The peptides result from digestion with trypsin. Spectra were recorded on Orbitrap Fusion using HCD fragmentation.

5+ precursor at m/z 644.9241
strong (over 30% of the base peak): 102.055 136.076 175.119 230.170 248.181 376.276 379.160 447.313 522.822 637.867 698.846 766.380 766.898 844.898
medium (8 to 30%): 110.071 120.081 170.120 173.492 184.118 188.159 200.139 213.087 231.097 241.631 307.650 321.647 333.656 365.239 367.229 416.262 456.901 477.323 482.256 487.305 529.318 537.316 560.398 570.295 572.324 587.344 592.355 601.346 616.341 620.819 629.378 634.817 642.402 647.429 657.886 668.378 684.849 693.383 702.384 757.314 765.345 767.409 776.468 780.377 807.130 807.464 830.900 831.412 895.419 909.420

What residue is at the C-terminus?
It is arginine (R).

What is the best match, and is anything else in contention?
[TMT6plex]-HDC[Carbamidomethyl]DLLREQYEEETEAK[TMT6plex]AELQR
Match confidence: 0.99

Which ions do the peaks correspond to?
175.12 (y1), 416.26 (y3), 616.34 (y5), 487.31 (y6²⁺), 522.82 (y7²⁺), 587.34 (y8²⁺), 637.87 (y9²⁺), 702.38 (y10²⁺), 367.23 (b1), 184.12 (b1²⁺), 482.26 (b2), 241.63 (b2²⁺), 321.65 (b3²⁺), 757.31 (b4), 379.16 (b4²⁺), 570.30 (b7²⁺), 634.82 (b8²⁺), 698.85 (b9²⁺), 780.38 (b10²⁺), 844.90 (b11²⁺), 909.42 (b12²⁺), 693.38 (y10-H2O²⁺), 213.09 (int. ET-H2O), 231.10 (int. ET), 629.38 (int. EAK[TMT6plex]A), 102.06 (imm E), 110.07 (imm H), 136.08 (imm Y), 230.17 (whole tag)

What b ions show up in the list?
b1, b2, b3, b4, b7, b8, b9, b10, b11 and b12.

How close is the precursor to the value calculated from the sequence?
m/z (calc) = 644.9247; error = -1.0 ppm.

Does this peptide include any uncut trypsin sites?
Cleavage did not occur after R7 and K17; the total is 2.

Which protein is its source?
Myosin-7 (MYH7, P79293), residues 1338 to 1359 (other genes whose proteins hold it: 22).